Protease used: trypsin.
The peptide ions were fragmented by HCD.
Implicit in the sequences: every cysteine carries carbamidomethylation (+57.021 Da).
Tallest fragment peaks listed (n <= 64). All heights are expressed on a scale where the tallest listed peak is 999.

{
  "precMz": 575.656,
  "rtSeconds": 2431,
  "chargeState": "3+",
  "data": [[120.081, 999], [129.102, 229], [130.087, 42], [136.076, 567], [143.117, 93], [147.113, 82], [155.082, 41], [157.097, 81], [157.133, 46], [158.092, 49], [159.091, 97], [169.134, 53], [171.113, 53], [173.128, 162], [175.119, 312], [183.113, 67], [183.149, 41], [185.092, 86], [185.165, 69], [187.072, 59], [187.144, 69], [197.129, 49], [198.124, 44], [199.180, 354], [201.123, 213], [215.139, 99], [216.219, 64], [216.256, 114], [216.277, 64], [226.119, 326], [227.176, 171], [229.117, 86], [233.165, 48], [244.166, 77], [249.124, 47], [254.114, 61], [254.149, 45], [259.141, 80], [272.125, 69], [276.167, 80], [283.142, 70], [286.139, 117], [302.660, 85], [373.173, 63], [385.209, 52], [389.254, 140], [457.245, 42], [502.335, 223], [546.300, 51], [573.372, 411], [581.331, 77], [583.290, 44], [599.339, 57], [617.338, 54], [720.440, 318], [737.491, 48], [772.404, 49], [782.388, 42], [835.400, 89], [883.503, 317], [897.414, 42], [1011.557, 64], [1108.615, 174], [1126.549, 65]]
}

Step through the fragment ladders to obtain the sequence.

Taking the precursor at m/z 575.656 with its charge of 3+, we get a neutral mass of 1723.946 Da.

The y series is read from the C-terminus and starts from water plus a proton (19.018):
y1 175.119: +156.101 = R
y2 276.167: +101.048 = T
y3 389.254: +113.087 = L/I
y4 502.335: +113.081 = L/I
y5 573.372: +71.037 = A
y6 720.440: +147.068 = F
y7 883.503: +163.063 = Y
y8 1011.557: +128.054 = Q
y9 1108.615: +97.058 = P
Gap from the last y ion to MH+: 616.34 = a stretch of undetermined residues

The steps fix [gap 616.34]PQYFALLTR, where a mass stands for residues that they leave open. Mass does not tell L from I, so L stands for either.

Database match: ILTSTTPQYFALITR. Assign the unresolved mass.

Gap 616.34 -> ILTSTT (616.343)
Total: 1723.951 Da calculated, 1723.946 Da from the precursor.

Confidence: 0.99
Ion assignments:
* 120.08 = imm F
* 136.08 = imm Y
* 158.09 = y1-17
* 175.12 = y1
* 187.14 = int. LT-28
* 197.13 = int. LT-18
* 198.12 = int. PQ-28
* 199.18 = a2
* 215.14 = int. LT
* 226.12 = int. PQ
* 227.18 = b2
* 259.14 = y2-17
* 276.17 = y2
* 389.25 = y3
* 502.34 = y4
* 546.30 = y9-17^2
* 573.37 = y5
* 599.34 = b6-18
* 720.44 = y6
* 883.50 = y7
* 1011.56 = y8
* 1108.62 = y9